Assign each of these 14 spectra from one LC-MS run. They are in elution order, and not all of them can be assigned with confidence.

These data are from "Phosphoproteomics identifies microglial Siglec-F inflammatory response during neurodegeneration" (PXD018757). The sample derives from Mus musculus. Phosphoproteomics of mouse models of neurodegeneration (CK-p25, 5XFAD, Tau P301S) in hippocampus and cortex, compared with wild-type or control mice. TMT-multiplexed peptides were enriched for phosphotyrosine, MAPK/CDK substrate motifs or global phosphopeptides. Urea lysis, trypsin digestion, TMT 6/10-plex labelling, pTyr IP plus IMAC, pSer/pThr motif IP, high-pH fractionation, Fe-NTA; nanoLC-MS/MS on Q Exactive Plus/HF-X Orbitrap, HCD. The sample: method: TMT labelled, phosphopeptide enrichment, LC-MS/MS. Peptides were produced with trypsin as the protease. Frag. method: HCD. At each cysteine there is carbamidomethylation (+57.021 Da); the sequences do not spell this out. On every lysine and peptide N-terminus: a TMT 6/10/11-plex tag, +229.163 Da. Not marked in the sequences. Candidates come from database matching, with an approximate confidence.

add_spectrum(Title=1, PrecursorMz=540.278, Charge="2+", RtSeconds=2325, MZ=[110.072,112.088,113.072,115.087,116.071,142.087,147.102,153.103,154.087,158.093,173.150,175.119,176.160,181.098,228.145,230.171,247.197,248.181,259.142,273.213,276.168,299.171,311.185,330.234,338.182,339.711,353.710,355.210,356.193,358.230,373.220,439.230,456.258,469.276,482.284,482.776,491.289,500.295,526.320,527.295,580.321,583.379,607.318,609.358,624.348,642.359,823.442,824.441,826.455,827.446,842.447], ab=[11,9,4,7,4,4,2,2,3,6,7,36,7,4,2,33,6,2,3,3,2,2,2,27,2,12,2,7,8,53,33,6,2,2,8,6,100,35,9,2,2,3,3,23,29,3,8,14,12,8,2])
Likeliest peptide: QPAT(ph)PTR (confidence 99%)
Residues the ladder does not order: P2-A3
Fragment matches: {"112.088": "imm(R-NH3)", "158.093": "y1-NH3", "175.119": "y1", "230.171": "cleaved tag", "259.142": "y2-NH3", "276.168": "y2", "330.234": "a1", "355.210": "y3-H2O", "356.193": "y3-NH3", "358.230": "b1", "373.220": "y3", "456.258": "y4-H3PO4", "491.289": "prec-H3PO4^2+", "526.320": "b3", "527.295": "y5-H3PO4", "609.358": "b4-H3PO4", "624.348": "y6-H3PO4"}

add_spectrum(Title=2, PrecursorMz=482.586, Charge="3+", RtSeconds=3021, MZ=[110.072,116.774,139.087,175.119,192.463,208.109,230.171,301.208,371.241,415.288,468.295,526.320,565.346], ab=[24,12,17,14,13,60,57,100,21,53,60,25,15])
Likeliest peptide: APQTSS(ph)PPPVR (confidence 70%); else APQTS(ph)SPPPVR (confidence 15%); else APQT(ph)SSPPPVR (confidence 10%)
Localization is not certain.
Fragment matches for the leading candidate: {"175.119": "y1", "230.171": "cleaved tag", "301.208": "b1", "371.241": "y3", "468.295": "y4", "526.320": "b3", "565.346": "y5"}

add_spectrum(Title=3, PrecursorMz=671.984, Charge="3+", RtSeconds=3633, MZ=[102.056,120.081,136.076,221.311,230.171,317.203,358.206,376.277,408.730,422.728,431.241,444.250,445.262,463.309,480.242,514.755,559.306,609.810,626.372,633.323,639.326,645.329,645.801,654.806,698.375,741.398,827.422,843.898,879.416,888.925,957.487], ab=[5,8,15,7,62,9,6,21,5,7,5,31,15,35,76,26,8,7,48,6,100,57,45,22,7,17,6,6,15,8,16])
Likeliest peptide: SQNREDS(ph)FDYSK (confidence 99%)
Residues the ladder does not order: S7-F8
Fragment matches: {"102.056": "imm(E)", "120.081": "imm(F)", "136.076": "imm(Y)", "230.171": "cleaved tag", "317.203": "b1", "358.206": "b4^2+", "376.277": "y1", "422.728": "b5^2+", "445.262": "b2", "463.309": "y2", "480.242": "b6^2+", "514.755": "b7-H3PO4^2+", "559.306": "b3", "626.372": "y3", "639.326": "prec-H3PO4^3+", "645.801": "b9-H3PO4^2+", "698.375": "b4-NH3", "741.398": "y4", "827.422": "b5-NH3", "957.487": "y6-H3PO4"}

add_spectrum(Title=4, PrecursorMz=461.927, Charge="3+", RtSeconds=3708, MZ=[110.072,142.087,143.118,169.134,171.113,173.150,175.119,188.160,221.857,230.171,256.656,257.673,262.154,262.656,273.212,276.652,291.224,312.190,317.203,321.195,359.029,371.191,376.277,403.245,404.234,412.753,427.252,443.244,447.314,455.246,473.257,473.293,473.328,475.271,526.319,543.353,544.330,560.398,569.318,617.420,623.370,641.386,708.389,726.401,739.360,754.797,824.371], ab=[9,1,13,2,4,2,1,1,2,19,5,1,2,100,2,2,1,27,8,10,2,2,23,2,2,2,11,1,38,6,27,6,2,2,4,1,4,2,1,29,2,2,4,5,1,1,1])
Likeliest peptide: SSS(ph)PVGLAK (confidence 98%)
Residues the ladder does not order: S3-V5
Fragment matches: {"230.171": "cleaved tag", "317.203": "b1", "376.277": "y1", "404.234": "b2", "447.314": "y2", "473.257": "b3-H3PO4", "560.398": "y3", "617.420": "y4", "726.401": "b6-H3PO4", "824.371": "b6"}

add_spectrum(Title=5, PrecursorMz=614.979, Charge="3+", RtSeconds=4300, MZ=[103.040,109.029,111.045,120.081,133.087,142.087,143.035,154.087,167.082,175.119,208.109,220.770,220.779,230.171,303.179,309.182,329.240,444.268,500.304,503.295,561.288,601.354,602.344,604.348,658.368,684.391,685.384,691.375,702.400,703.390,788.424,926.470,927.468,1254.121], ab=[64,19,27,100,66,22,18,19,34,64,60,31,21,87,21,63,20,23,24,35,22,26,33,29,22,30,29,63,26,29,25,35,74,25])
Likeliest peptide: VNGTTVSS(ph)PSTSLQR (confidence 65%); else VNGTTVS(ph)SPSTSLQR (confidence 30%)
Localization is not certain.
Fragment matches for the leading candidate: {"175.119": "y1", "230.171": "cleaved tag", "303.179": "y2", "329.240": "b1", "500.304": "b3", "503.295": "y4", "601.354": "b4", "604.348": "y5", "684.391": "b5-H2O", "691.375": "y6", "702.400": "b5", "788.424": "y7"}

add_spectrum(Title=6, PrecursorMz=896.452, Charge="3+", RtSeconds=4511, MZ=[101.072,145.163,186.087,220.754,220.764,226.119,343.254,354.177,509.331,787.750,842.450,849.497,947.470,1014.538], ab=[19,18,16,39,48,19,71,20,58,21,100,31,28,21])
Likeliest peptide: LPS(ph)PTAAPQQSASQATPVTQGQGR (confidence 60%)
Fragment matches: {"101.072": "imm(Q)", "186.087": "internal QG", "226.119": "internal PQ", "343.254": "b1", "354.177": "internal PQQ", "509.331": "b3-H3PO4", "842.450": "y8", "849.497": "b7-H3PO4", "947.470": "b7", "1014.538": "y10"}

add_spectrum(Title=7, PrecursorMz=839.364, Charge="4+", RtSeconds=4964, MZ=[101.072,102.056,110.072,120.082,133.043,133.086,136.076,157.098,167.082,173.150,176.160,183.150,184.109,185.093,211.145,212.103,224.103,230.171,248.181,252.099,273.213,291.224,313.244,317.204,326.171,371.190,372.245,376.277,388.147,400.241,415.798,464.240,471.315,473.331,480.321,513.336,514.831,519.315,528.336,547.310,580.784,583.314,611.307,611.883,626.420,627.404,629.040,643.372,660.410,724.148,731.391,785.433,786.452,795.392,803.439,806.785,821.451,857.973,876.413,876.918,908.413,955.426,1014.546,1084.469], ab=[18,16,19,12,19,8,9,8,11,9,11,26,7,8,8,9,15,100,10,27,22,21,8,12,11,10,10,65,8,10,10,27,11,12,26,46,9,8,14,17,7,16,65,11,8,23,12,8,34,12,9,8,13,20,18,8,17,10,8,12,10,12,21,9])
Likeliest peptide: SM(ox)FPSCEGTAQPLDNS(ph)M(ox)GDSDCLHK (confidence 70%); else SM(ox)FPSCEGT(ph)AQPLDNSM(ox)GDSDCLHK (confidence 25%); else SM(ox)FPSCEGTAQPLDNSM(ox)GDS(ph)DCLHK (confidence 5%)
Localization is not certain.
Fragment matches for the leading candidate: {"101.072": "imm(Q)", "102.056": "imm(E)", "110.072": "imm(H)", "120.082": "imm(F)", "133.043": "imm(C(cam))", "230.171": "cleaved tag", "317.204": "b1", "326.171": "internal PLD", "376.277": "y1", "400.241": "b2-CH4SO", "464.240": "b2", "513.336": "y2", "547.310": "b3-CH4SO", "580.784": "y8^2+", "583.314": "a3", "611.307": "b3", "626.420": "y3", "731.391": "b5-CH4SO", "786.452": "y4", "795.392": "b5", "908.413": "y14-H3PO4^2+", "955.426": "b6", "1084.469": "b7"}

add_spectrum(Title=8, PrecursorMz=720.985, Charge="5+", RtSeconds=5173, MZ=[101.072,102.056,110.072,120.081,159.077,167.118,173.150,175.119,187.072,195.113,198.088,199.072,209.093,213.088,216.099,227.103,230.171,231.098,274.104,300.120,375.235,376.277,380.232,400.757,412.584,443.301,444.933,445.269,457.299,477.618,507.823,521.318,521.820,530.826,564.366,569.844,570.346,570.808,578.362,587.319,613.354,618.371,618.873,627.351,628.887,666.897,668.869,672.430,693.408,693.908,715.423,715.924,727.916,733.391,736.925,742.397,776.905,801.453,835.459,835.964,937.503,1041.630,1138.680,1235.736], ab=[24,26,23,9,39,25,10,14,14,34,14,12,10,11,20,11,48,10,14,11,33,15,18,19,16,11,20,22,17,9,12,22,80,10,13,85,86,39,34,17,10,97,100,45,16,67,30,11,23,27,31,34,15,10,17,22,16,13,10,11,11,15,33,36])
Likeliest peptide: S(ph)KGSLEITESQSADAEPPPPPKPDLSR (confidence 55%); else SKGS(ph)LEITESQSADAEPPPPPKPDLSR (confidence 40%)
Localization is not certain.
Fragment matches for the leading candidate: {"101.072": "imm(Q)", "102.056": "imm(E)", "159.077": "internal SA", "167.118": "internal PP-CO", "175.119": "y1", "187.072": "internal AD", "195.113": "internal PP", "198.088": "internal SQ-H2O", "209.093": "internal EP-H2O", "213.088": "internal PD", "216.099": "internal SQ", "227.103": "internal EP", "230.171": "cleaved tag", "231.098": "internal TE", "274.104": "internal SAD", "375.235": "y3", "380.232": "y8^3+", "400.757": "b4-H3PO4^2+", "412.584": "y9^3+", "444.933": "y10^3+", "445.269": "y10^3+ isotope", "457.299": "b5-H3PO4^2+", "521.318": "y7^2+", "521.820": "b6-H3PO4^2+", "569.844": "y8^2+", "570.346": "internal KPD", "570.808": "b6^2+", "578.362": "b7-H3PO4^2+", "587.319": "y5", "618.371": "y9^2+", "618.873": "y9^2+ isotope", "627.351": "b7^2+", "628.887": "b8-H3PO4^2+", "666.897": "y10^2+", "668.869": "b8-H2O^2+", "693.408": "b9-H3PO4^2+", "693.908": "b9-H3PO4^2+ isotope", "715.423": "y11^2+", "715.924": "y11^2+ isotope", "733.391": "b9-H2O^2+", "736.925": "b10-H3PO4^2+", "742.397": "b9^2+", "776.905": "b10-H2O^2+", "937.503": "b14-H3PO4^2+", "1041.630": "y7", "1138.680": "y8", "1235.736": "y9"}

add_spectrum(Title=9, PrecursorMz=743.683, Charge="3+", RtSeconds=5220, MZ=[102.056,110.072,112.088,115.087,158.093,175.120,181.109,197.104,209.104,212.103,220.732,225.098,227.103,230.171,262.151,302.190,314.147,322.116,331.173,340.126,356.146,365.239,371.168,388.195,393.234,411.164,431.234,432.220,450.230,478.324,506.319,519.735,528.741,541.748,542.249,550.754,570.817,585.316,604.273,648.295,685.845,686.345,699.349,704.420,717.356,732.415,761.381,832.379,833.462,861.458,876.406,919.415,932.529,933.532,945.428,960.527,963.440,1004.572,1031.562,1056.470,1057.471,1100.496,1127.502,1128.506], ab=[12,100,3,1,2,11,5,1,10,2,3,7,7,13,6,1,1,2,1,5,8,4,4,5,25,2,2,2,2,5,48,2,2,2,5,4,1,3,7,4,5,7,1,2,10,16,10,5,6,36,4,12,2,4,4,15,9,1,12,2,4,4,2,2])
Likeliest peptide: YLPEEVAHSDISETS(ph)SR (confidence 45%); else YLPEEVAHSDIS(ph)ETSSR (confidence 40%); else YLPEEVAHSDISET(ph)SSR (confidence 10%)
Localization is not certain.
Fragment matches for the leading candidate: {"102.056": "imm(E)", "110.072": "imm(H)", "112.088": "imm(R-NH3)", "158.093": "y1-NH3", "175.120": "y1", "181.109": "internal AH-CO", "197.104": "internal HS-CO", "209.104": "internal AH", "225.098": "internal HS", "227.103": "internal PE", "230.171": "cleaved tag", "262.151": "y2", "322.116": "internal HSD-H2O", "331.173": "y3-H3PO4", "340.126": "internal HSD", "356.146": "internal PEE", "365.239": "a1", "393.234": "b1", "411.164": "internal AHSD", "432.220": "y4-H3PO4", "478.324": "a2", "506.319": "b2", "550.754": "y10-H3PO4^2+", "648.295": "y6-H3PO4", "685.845": "b10^2+", "686.345": "b10^2+ isotope", "704.420": "a4", "732.415": "b4", "761.381": "y7-H3PO4", "833.462": "a5", "861.458": "b5", "876.406": "y8-H3PO4", "932.529": "a6", "960.527": "b6", "963.440": "y9-H3PO4", "1031.562": "b7", "1100.496": "y10-H3PO4"}

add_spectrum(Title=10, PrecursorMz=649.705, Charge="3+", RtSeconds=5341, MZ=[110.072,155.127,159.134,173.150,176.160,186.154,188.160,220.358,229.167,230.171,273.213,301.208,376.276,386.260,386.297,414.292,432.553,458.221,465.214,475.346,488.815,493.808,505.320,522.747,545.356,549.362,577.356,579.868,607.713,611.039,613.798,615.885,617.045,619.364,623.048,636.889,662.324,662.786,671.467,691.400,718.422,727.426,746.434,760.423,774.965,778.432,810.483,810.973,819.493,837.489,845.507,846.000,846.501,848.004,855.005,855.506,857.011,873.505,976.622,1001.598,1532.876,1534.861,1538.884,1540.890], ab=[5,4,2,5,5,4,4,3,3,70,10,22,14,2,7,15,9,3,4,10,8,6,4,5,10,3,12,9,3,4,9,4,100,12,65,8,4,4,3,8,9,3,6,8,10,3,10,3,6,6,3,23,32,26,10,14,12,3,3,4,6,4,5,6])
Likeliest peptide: ALYNS(ph)IKNEK (confidence 99%)
Residues the ladder does not order: none
Fragment matches: {"230.171": "cleaved tag", "273.213": "a1", "301.208": "b1", "376.276": "y1", "386.297": "a2", "414.292": "b2", "488.815": "y4^2+", "505.320": "y2", "545.356": "y5^2+", "549.362": "a3", "577.356": "b3", "579.868": "y6-H3PO4^2+", "615.885": "b7-H3PO4^2+", "617.045": "prec-H3PO4^3+", "619.364": "y3", "636.889": "y7-H3PO4^2+", "691.400": "b4", "718.422": "y8-H3PO4^2+", "760.423": "b5-H3PO4", "774.965": "y9-H3PO4^2+", "873.505": "b6-H3PO4", "976.622": "y4"}

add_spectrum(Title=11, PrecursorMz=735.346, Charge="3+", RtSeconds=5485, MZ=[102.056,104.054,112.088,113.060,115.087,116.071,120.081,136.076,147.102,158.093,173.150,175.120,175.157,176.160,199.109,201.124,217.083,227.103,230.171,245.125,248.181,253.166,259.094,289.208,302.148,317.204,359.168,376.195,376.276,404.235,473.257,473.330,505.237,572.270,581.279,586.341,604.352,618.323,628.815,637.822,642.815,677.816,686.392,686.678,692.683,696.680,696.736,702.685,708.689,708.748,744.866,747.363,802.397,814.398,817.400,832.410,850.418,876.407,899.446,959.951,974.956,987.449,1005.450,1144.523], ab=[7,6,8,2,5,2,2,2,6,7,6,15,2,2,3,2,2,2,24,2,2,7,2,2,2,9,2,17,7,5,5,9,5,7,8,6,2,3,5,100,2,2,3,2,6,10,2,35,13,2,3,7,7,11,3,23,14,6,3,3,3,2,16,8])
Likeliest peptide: SSS(ph)LMDIREEELEGGSR (confidence 95%)
Residues the ladder does not order: L4-D6, G14-S16
Fragment matches: {"102.056": "imm(E)", "104.054": "imm(M)", "112.088": "imm(R-NH3)", "158.093": "y1-NH3", "175.120": "y1", "230.171": "cleaved tag", "245.125": "y2-NH3", "259.094": "internal EE", "289.208": "a1", "302.148": "y3-NH3", "317.204": "b1", "359.168": "y4-NH3", "376.195": "y4", "404.235": "b2", "473.257": "b3-H3PO4", "505.237": "y5", "572.270": "y10-H2O^2+", "581.279": "y10^2+", "586.341": "b4-H3PO4", "618.323": "y6", "628.815": "y11-H2O^2+", "637.822": "y11^2+", "702.685": "prec-H3PO4^3+", "744.866": "b11-H3PO4^2+", "747.363": "y7", "817.400": "y14^2+", "832.410": "b6-H3PO4", "876.407": "y8", "987.449": "y9-H2O", "1005.450": "y9", "1144.523": "y10-NH3"}

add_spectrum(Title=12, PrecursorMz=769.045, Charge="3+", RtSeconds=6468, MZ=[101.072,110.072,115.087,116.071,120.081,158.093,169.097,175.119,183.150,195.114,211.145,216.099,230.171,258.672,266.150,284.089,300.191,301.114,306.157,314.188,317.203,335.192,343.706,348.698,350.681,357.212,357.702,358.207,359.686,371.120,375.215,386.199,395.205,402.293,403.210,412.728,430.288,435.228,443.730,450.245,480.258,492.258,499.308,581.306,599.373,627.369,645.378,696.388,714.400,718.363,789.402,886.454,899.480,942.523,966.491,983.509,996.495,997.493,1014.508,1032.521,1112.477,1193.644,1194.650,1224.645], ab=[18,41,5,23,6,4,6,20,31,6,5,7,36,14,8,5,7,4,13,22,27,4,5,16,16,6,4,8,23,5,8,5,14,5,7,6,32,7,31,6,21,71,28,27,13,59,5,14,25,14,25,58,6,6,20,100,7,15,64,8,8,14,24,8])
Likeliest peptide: SLSQS(ph)QGDPLPPAHTGTFR (confidence 65%); else SLS(ph)QSQGDPLPPAHTGTFR (confidence 35%)
Localization is not certain.
Fragment matches for the leading candidate: {"101.072": "imm(Q)", "110.072": "imm(H)", "120.081": "imm(F)", "158.093": "y1-NH3", "169.097": "internal PA", "175.119": "y1", "183.150": "internal PL-CO", "195.114": "internal PP", "211.145": "internal PL", "216.099": "internal SQ", "230.171": "cleaved tag", "266.150": "internal PPA", "301.114": "internal QGD", "306.157": "internal PAH", "317.203": "b1", "350.681": "y6-H2O^2+", "359.686": "y6^2+", "386.199": "y7-H2O^2+", "395.205": "y7^2+", "402.293": "a2", "403.210": "internal PPAH", "430.288": "b2", "443.730": "y8^2+", "480.258": "y4", "492.258": "y9^2+", "499.308": "b3-H2O", "581.306": "y5", "627.369": "b4-H2O", "645.378": "b4", "714.400": "b5-H3PO4", "718.363": "y6", "789.402": "y7", "886.454": "y8", "899.480": "b7-H3PO4", "966.491": "y9-NH3", "983.509": "y9", "1014.508": "b8-H3PO4", "1112.477": "b8", "1193.644": "y11", "1224.645": "b10-H3PO4"}

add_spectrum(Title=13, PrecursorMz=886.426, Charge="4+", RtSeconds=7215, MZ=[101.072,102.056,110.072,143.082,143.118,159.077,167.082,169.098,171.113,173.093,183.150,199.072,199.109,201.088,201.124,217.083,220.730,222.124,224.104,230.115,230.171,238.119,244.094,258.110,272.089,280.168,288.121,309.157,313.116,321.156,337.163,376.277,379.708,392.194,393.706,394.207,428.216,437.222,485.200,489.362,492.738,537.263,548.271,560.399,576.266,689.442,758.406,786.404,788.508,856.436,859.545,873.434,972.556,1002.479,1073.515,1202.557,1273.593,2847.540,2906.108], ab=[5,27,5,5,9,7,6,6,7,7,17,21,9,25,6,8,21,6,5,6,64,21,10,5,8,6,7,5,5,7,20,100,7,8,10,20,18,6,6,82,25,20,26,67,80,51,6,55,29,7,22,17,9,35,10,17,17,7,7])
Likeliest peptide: EGCPLSEAEAADQSATS(ph)PAASDSAAAVEALK (confidence 50%); else EGCPLSEAEAADQS(ph)ATSPAASDSAAAVEALK (confidence 10%); else EGCPLSEAEAADQSATSPAAS(ph)DSAAAVEALK (confidence 10%); else EGCPLSEAEAADQSATSPAASDS(ph)AAAVEALK (confidence 10%)
Localization is not certain.
Fragment matches for the leading candidate: {"101.072": "imm(Q)", "102.056": "imm(E)", "143.082": "internal AA", "143.118": "internal AV-CO", "159.077": "internal SA", "169.098": "internal PA", "171.113": "internal AV", "173.093": "internal AT", "199.072": "internal SE-H2O", "201.088": "internal EA", "201.124": "internal LS", "217.083": "internal SE", "230.115": "internal AAS", "230.171": "cleaved tag", "244.094": "internal DQ", "258.110": "internal AAD", "288.121": "internal SEA", "376.277": "y1", "489.362": "y2", "548.271": "a3", "560.399": "y3", "576.266": "b3", "689.442": "y4", "758.406": "a5", "786.404": "b5", "788.508": "y5", "859.545": "y6", "873.434": "b6", "1002.479": "b7", "1073.515": "b8", "1202.557": "b9", "1273.593": "b10"}

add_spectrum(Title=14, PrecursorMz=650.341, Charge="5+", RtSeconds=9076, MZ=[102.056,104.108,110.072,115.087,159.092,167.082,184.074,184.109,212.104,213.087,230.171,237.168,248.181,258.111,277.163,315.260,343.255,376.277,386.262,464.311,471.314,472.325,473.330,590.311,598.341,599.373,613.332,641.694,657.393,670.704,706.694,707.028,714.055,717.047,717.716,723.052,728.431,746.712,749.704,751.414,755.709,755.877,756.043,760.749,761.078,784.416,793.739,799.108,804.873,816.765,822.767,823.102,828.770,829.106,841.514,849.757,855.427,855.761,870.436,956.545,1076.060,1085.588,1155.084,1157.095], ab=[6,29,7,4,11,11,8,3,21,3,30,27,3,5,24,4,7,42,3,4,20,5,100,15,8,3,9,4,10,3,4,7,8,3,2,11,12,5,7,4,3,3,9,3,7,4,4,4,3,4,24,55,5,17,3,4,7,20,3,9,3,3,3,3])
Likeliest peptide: LQWAIDEEELRRSLS(ph)ELADPNPK (confidence 55%); else LQWAIDEEELRRS(ph)LSELADPNPK (confidence 45%)
Localization is not certain.
Fragment matches for the leading candidate: {"102.056": "imm(E)", "159.092": "imm(W)", "230.171": "cleaved tag", "237.168": "y2^2+", "315.260": "a1", "343.255": "b1", "376.277": "y1", "471.314": "b2", "473.330": "y2", "657.393": "b3", "728.431": "b4", "755.709": "b16^3+", "841.514": "b5", "855.427": "b19^3+", "855.761": "b19^3+ isotope", "956.545": "b6", "1085.588": "b7"}